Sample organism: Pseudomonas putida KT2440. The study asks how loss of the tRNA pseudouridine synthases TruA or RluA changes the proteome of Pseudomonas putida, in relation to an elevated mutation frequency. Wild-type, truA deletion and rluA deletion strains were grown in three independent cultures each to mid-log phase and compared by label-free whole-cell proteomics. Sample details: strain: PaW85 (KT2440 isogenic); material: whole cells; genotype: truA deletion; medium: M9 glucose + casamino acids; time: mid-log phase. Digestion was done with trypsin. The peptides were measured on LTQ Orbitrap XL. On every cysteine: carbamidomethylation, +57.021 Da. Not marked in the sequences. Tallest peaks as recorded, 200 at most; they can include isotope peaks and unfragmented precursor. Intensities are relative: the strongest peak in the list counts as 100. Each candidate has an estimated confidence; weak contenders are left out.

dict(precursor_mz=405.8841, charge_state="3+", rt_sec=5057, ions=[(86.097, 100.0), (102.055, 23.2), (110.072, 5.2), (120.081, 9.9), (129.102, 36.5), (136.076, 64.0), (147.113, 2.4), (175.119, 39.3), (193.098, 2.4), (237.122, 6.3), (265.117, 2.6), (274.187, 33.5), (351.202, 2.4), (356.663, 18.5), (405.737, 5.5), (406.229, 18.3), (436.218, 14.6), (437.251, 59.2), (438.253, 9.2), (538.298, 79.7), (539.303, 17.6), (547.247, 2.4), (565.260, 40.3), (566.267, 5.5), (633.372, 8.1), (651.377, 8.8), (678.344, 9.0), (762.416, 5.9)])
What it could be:
- KSGYELTYVR, 0.99
Chemical formula: C55H86N14O17
Calculated mass: 1214.6295 Da
Precursor error: +0.8 ppm
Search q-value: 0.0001
Source protein: Cysteine--tRNA ligase (cysS, Q88IU4)
Taxon: Pseudomonas putida
Ions assigned:
- immonium L/I, 86.097
- immonium E, 102.055
- immonium Y, 136.076
- y1, 175.119
- int TY-CO, 237.122
- int TY, 265.117
- y2, 274.187
- b4, 436.218
- y3, 437.251
- y3+i, 438.253
- y4, 538.298
- y4+i, 539.303
- b5-H2O, 547.247
- b5, 565.260
- b5+i, 566.267
- y5-H2O, 633.372
- y5, 651.377
- b6, 678.344
- y6-H2O, 762.416